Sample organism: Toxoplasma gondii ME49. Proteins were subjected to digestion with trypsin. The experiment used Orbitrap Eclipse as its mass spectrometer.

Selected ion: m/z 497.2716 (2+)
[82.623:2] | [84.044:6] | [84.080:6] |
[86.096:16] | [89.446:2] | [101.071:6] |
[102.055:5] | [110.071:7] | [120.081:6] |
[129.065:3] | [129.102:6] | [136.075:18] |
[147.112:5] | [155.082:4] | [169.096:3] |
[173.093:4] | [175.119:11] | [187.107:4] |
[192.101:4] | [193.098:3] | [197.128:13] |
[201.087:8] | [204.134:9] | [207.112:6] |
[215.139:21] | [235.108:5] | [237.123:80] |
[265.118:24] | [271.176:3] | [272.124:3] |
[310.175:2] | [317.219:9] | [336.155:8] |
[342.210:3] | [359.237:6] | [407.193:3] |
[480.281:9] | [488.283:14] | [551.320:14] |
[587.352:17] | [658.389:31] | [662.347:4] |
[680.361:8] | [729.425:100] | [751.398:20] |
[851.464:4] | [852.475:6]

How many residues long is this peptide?
Length: 9 residues.

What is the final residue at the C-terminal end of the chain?
R (arginine).

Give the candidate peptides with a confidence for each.
TYAAVEALR - 99%

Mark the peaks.
| m/z | ion |
|---|---|
| 729.43 | y(7) |
| 237.12 | a(2) |
| 658.39 | y(6) |
| 265.12 | b(2) |
| 136.08 | Imm-Y |
| 587.35 | y(5) |
| 86.10 | Imm-L/I |
| 488.28 | y(4) |
| 175.12 | y(1) |
| 336.16 | b(3) |
| 201.09 | internal-EA |
| 84.04 | Imm-E-H2O |
| 359.24 | y(3) |
| 207.11 | internal-YA-CO |
| 102.06 | Imm-E |
| 235.11 | internal-YA |
| 173.09 | internal-EA-CO |
| 342.21 | y(3)-NH3 |
| 271.18 | y(2)-NH3 |
| 407.19 | b(4) |
Further peaks fit a co-eluting peptide: EIAEAYLGK, charge 2, m/z 497.27; its peaks: y(1) 147.11, y(2) 204.13, y(3) 317.22, y(4) 480.28, y(5) 551.32, y(6) 680.36, y(7) 751.40